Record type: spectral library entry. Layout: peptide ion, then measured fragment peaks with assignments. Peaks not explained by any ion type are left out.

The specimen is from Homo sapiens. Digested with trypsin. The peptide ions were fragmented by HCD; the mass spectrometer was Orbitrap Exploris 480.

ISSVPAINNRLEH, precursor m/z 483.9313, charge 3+
156.077 : 25 (y1)
173.128 : 20 (a2)
183.113 : 5 (b2-18)
201.123 : 18 (b2)
270.145 : 7 (b3-18)
448.241 : 5 (y7(2+))
478.252 : 3 (prec-17(3+))
523.283 : 4 (y9-18(2+))
523.772 : 4 (y9-17(2+))
532.286 : 100 (y9(2+))
581.820 : 6 (y10(2+))
625.337 : 5 (y11(2+))
668.851 : 6 (y12(2+))
669.352 : 7 (y12(2+)+i)
782.391 : 13 (y6)
895.474 : 9 (y7)
966.510 : 9 (y8)
1063.564 : 27 (y9)
Est. probability: 0.99